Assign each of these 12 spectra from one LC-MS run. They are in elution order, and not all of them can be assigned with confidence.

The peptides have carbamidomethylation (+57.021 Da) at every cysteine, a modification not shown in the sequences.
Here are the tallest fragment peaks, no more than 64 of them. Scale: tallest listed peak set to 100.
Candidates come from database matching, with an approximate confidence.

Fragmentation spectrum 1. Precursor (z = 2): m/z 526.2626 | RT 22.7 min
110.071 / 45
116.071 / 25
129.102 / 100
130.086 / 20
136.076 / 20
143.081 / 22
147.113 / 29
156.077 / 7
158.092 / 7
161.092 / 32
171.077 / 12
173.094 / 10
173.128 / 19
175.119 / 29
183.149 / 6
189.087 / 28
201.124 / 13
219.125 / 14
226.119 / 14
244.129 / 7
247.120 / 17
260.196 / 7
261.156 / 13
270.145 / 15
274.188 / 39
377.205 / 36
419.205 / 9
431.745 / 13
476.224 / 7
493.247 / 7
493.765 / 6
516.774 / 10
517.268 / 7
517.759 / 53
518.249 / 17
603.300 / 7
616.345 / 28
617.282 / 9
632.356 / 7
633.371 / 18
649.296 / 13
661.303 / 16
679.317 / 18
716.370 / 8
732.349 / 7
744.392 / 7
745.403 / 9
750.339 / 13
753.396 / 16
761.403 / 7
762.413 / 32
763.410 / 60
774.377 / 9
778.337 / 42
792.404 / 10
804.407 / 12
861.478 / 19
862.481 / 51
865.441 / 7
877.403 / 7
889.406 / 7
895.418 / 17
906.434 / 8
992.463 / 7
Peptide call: RYEAEEVR
Confidence in the match: 0.99
Also possible: none close
Assignments: 136.076 [immonium Y], 158.092 [y1-NH3], 175.119 [y1], 274.188 [y2], 649.296 [b5], 732.349 [y6], 750.339 [a6], 778.337 [b6], 877.403 [b7], 895.418 [y7]

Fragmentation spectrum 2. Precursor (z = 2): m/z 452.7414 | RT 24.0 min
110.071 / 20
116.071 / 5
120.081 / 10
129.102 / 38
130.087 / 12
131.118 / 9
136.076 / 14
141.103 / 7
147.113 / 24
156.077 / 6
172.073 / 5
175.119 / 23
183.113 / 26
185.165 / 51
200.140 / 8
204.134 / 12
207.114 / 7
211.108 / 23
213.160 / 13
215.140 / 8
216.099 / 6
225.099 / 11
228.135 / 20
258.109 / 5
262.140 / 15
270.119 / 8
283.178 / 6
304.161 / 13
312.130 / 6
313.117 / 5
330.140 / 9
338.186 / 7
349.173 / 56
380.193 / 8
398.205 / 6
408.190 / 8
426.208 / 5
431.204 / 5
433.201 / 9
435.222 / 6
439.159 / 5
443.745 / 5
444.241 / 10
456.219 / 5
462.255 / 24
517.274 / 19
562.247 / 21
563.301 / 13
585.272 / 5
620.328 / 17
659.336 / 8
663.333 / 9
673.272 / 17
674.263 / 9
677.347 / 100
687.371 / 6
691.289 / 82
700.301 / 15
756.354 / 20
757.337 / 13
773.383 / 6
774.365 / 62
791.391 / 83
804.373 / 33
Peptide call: LNGGTISDK
Confidence in the match: 0.99
Also possible: none close
Assignments: 129.102 [y1-H2O], 130.087 [y1-NH3], 147.113 [y1], 172.073 [internal NG], 200.140 [a2], 211.108 [b2-NH3], 215.140 [internal TI], 216.099 [internal GGT], 228.135 [b2], 262.140 [y2], 330.140 [internal NGGT], 349.173 [y3], 462.255 [y4], 563.301 [y5], 620.328 [y6], 659.336 [y7-H2O], 677.347 [y7], 773.383 [y8-H2O], 774.365 [y8-NH3], 791.391 [y8]

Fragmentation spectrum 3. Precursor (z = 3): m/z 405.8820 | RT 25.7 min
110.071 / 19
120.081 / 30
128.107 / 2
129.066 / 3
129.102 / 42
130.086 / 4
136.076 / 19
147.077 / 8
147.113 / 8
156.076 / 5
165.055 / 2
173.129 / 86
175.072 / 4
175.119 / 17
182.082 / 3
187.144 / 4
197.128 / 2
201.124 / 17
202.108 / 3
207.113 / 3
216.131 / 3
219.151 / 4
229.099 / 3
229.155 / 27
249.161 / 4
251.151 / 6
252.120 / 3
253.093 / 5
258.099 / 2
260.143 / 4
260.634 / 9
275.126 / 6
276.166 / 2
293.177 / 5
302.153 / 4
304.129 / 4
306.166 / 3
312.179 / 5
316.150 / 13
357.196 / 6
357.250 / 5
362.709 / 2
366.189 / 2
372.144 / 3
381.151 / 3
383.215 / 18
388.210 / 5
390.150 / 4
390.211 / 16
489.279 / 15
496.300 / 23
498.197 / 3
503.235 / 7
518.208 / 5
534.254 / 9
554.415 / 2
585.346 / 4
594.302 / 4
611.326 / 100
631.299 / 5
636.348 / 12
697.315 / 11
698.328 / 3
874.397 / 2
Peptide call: IHHDQPMKPL
Confidence in the match: 0.80
Also possible: LHHDQPMKPL (prob. 0.20)
Assignments for the first candidate: 110.071 [immonium H], 229.155 [y2], 251.151 [b2], 252.120 [b4(2+)], 293.177 [y5(2+)], 316.150 [b5(2+)], 357.250 [y3], 388.210 [b3], 503.235 [b4], 534.254 [b9-NH3(2+)], 585.346 [y5], 631.299 [b5]

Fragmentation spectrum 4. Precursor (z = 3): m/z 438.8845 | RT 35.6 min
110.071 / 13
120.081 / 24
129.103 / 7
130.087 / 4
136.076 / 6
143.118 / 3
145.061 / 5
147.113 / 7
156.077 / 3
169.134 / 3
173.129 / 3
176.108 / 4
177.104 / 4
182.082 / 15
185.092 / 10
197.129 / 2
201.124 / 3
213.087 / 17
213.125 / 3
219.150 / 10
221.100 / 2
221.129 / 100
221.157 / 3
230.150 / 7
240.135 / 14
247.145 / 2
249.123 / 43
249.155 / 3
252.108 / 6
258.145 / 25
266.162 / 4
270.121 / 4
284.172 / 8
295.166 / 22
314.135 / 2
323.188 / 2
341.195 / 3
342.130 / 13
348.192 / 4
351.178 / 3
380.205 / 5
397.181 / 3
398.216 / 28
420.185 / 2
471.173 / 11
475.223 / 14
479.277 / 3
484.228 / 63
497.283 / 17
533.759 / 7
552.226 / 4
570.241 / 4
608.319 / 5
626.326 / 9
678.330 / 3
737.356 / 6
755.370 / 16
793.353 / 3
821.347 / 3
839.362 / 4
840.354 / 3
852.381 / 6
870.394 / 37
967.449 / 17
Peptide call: TFVPDEEVGGHK
Confidence in the match: 0.99
Also possible: none close
Assignments: 110.071 [immonium H], 120.081 [immonium F], 129.103 [y1-H2O], 130.087 [y1-NH3], 147.113 [y1], 169.134 [internal VP-CO], 185.092 [internal PD-CO], 197.129 [internal VP], 213.087 [internal PD], 219.150 [internal FV-CO], 221.129 [a2], 247.145 [internal FV], 249.123 [b2], 252.108 [internal GGH], 266.162 [y2-H2O], 284.172 [y2], 341.195 [y3], 342.130 [internal PDE], 348.192 [b3], 351.178 [internal VGGH], 380.205 [y4-H2O], 398.216 [y4], 471.173 [internal PDEE], 475.223 [y9-H2O(2+)], 484.228 [y9(2+)], 497.283 [y5], 533.759 [y10(2+)], 570.241 [internal PDEEV], 608.319 [y6-H2O], 626.326 [y6], 737.356 [y7-H2O], 755.370 [y7], 852.381 [y8-H2O], 870.394 [y8], 967.449 [y9]

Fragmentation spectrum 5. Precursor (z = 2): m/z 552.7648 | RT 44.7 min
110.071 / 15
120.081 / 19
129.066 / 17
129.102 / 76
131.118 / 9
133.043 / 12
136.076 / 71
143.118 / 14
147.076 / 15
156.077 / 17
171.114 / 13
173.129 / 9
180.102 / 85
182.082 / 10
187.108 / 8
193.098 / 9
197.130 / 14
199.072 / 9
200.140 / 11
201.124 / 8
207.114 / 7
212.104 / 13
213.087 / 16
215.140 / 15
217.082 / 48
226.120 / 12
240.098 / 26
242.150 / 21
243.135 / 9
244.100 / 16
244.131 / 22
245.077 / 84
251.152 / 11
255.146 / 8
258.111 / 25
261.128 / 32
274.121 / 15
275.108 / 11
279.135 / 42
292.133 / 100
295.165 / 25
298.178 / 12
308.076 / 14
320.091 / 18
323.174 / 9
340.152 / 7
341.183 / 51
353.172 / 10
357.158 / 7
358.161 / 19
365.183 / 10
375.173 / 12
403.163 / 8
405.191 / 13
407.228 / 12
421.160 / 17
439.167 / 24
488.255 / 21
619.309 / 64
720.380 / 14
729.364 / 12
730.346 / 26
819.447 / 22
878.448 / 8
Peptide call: DELQPDKPY
Confidence in the match: 0.99
Also possible: none close
Assignments: 136.076 [immonium Y], 182.082 [y1], 217.082 [a2], 245.077 [b2], 279.135 [y2], 340.152 [b3-H2O], 341.183 [internal PDK], 358.161 [b3], 365.183 [y6-H2O(2+)], 405.191 [b7-NH3(2+)], 407.228 [y3], 619.309 [y5], 729.364 [y6-H2O], 730.346 [y6-NH3]

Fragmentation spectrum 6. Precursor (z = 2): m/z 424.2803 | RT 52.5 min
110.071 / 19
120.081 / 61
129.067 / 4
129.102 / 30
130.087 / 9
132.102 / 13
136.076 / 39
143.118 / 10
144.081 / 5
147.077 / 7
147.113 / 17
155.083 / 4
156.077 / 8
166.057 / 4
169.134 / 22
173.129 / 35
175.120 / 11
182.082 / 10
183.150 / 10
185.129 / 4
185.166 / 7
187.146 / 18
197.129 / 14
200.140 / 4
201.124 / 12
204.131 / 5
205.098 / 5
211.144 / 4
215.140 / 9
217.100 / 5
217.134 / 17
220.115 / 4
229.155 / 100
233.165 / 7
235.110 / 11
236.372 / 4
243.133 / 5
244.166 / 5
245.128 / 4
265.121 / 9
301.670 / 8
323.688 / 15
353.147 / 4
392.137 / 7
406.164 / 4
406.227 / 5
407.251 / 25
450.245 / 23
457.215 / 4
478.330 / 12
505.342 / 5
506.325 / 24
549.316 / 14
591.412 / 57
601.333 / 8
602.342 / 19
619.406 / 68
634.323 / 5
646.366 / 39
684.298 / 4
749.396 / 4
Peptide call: RIHVLPI
Confidence in the match: 0.85
Also possible: none close
Assignments: 110.071 [immonium H], 132.102 [y1], 211.144 [y2-H2O], 229.155 [y2], 407.251 [b3], 478.330 [a4], 506.325 [b4], 591.412 [a5], 619.406 [b5]

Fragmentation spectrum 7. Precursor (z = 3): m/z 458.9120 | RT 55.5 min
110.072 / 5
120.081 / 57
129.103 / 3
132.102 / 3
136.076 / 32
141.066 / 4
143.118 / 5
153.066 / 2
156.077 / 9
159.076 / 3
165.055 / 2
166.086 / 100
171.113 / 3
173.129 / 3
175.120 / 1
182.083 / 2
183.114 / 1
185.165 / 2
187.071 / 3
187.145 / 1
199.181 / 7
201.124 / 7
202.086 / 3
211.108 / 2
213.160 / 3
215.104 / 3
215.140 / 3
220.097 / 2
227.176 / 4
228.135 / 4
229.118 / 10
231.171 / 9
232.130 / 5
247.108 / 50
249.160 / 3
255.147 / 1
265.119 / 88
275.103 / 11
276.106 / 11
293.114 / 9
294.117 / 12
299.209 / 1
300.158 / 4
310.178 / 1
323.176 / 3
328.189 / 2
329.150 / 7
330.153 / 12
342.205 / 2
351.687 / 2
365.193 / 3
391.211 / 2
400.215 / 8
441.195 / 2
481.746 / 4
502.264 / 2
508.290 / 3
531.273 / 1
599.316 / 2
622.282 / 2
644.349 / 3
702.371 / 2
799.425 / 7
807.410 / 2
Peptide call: ADLIYPGHGPVVH
Confidence in the match: 0.95
Also possible: none close
Assignments: 110.072 [immonium H], 136.076 [immonium Y], 156.077 [y1], 159.076 [a2], 187.071 [b2], 255.147 [y2], 300.158 [b3], 323.176 [y6(2+)], 351.687 [y7(2+)], 400.215 [y8(2+)], 481.746 [y9(2+)], 508.290 [y5], 702.371 [y7], 799.425 [y8]

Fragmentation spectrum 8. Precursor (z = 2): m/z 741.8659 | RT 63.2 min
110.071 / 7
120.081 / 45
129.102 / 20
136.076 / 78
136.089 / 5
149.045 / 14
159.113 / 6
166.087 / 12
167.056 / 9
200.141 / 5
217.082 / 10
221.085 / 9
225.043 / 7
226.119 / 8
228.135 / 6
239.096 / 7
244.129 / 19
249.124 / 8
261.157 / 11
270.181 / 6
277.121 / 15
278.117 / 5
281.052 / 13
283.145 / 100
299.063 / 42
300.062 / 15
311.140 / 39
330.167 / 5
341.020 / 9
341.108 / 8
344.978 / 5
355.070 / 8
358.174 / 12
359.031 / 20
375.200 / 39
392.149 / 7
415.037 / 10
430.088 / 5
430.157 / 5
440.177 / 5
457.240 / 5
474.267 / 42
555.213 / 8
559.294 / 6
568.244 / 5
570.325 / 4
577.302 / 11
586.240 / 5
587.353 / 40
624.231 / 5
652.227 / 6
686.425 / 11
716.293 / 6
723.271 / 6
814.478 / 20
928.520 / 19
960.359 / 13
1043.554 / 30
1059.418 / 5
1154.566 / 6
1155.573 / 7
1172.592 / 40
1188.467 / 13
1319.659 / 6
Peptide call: YFEDNAGVIVNNK
Confidence in the match: 0.99
Also possible: none close
Assignments: 120.081 [immonium F], 129.102 [y1-H2O], 136.076 [immonium Y], 228.135 [internal AGV], 244.129 [y2-NH3], 249.124 [internal FE-CO], 261.157 [y2], 270.181 [internal GVI], 277.121 [internal FE], 283.145 [a2], 311.140 [b2], 358.174 [y3-NH3], 375.200 [y3], 392.149 [internal FED], 430.157 [internal EDNA], 440.177 [b3], 457.240 [y4-NH3], 474.267 [y4], 555.213 [b4], 570.325 [y5-NH3], 587.353 [y5], 652.227 [b5-NH3], 686.425 [y6], 723.271 [b6-NH3], 814.478 [y8], 928.520 [y9], 1043.554 [y10], 1154.566 [y11-H2O], 1155.573 [y11-NH3], 1172.592 [y11], 1319.659 [y12]

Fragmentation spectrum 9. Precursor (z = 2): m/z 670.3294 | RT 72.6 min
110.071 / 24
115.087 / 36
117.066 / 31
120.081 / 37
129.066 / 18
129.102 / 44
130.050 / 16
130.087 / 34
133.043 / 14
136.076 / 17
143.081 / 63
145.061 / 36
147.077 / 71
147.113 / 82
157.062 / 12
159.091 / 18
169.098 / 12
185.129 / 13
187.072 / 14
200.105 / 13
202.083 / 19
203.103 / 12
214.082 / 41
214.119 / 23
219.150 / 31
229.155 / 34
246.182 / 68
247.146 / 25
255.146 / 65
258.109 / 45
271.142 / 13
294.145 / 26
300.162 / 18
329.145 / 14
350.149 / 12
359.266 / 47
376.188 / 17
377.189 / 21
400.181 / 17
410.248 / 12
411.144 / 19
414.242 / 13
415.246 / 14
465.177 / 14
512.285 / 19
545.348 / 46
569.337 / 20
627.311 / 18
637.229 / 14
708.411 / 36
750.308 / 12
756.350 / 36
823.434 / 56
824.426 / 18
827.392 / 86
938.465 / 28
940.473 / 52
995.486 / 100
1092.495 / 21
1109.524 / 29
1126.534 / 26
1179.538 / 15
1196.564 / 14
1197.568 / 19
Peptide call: AAAGELAEDSGLHV
Confidence in the match: 0.99
Also possible: none close
Assignments: 110.071 [immonium H], 115.087 [a2], 143.081 [b2], 200.105 [internal AAG], 214.119 [b3], 255.146 [y2], 258.109 [internal AGE], 271.142 [b4], 329.145 [internal AAGE], 400.181 [b5], 512.285 [y5], 627.311 [y6], 756.350 [y7], 827.392 [y8], 940.473 [y9], 1126.534 [y11], 1197.568 [y12]

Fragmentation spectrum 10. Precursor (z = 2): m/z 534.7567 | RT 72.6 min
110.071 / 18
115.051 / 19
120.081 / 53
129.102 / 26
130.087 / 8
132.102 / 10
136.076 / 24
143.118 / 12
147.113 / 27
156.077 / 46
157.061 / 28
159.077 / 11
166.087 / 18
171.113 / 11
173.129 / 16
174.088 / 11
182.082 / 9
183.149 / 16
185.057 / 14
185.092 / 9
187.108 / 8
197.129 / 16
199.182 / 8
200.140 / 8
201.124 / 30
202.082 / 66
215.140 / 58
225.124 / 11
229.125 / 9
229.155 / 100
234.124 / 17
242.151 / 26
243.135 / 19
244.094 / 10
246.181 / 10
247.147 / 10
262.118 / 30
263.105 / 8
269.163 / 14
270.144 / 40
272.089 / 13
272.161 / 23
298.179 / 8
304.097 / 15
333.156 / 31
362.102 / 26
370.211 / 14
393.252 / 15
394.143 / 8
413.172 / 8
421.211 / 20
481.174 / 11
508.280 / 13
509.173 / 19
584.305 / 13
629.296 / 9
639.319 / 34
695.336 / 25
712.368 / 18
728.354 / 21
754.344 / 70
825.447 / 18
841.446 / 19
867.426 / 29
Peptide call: SNIDMDFVK
Confidence in the match: 0.99
Also possible: none close
Assignments: 120.081 [immonium F], 129.102 [y1-H2O], 130.087 [y1-NH3], 147.113 [y1], 174.088 [a2], 185.057 [b2-NH3], 202.082 [b2], 229.155 [y2-NH3], 246.181 [y2], 362.102 [internal DMD], 393.252 [y3], 394.143 [internal MDF], 413.172 [b4-NH3], 508.280 [y4], 509.173 [internal DMDF], 639.319 [y5], 754.344 [y6], 867.426 [y7]

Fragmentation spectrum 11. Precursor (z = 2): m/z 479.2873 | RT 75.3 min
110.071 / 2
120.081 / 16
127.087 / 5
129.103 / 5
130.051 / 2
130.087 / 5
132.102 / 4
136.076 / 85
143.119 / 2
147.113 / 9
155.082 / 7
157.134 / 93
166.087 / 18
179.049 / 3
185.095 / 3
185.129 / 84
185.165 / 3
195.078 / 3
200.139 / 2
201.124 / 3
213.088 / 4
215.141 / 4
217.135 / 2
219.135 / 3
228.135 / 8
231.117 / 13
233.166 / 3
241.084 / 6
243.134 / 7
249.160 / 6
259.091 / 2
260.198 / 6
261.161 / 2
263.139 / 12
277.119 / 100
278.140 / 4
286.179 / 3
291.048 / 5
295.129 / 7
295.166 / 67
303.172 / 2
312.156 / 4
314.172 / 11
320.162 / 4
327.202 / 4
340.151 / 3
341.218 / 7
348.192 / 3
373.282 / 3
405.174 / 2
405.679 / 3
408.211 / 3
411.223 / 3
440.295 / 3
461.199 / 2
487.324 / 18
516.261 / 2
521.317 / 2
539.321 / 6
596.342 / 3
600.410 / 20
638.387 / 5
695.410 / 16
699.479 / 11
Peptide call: EEVINLIK
Confidence in the match: 0.90
Also possible: none close
Assignments: 129.103 [y1-H2O], 130.087 [y1-NH3], 147.113 [y1], 241.084 [b2-H2O], 259.091 [b2], 260.198 [y2], 340.151 [b3-H2O], 373.282 [y3], 487.324 [y4], 600.410 [y5], 699.479 [y6]

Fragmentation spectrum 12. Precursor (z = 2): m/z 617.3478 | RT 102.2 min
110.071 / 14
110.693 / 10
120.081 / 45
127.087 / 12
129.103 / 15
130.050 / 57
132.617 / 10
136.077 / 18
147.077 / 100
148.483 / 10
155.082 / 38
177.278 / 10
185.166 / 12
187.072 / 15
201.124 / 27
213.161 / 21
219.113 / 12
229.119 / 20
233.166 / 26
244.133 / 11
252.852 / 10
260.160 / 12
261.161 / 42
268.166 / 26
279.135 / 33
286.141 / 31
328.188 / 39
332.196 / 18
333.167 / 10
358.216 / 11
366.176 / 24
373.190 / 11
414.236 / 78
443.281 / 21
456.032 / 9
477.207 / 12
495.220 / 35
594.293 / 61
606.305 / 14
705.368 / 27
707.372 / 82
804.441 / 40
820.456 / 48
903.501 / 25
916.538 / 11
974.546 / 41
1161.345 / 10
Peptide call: EVHEVLLPGLQ
Confidence in the match: 0.80
Also possible: VEHEVLLPGLQ (prob. 0.20)
Assignments for the first candidate: 110.071 [immonium H], 127.087 [internal PG-CO], 130.050 [y1-NH3], 147.077 [y1], 155.082 [internal PG], 185.166 [internal VL-CO], 201.124 [a2], 213.161 [internal VL], 229.119 [b2], 260.160 [y2], 268.166 [internal LPG], 366.176 [b3], 414.236 [y4], 477.207 [b4-H2O], 495.220 [b4], 594.293 [b5], 707.372 [b6], 820.456 [b7], 974.546 [b9]

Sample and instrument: The specimen is from Danio rerio. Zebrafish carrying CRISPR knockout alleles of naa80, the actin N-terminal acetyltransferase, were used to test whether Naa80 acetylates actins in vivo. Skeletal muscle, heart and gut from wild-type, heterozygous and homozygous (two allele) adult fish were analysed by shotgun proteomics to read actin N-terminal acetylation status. Sample conditions: material: gut; genotype: wild type. The digesting enzyme was trypsin. These are HCD spectra acquired on Orbitrap Exploris 480.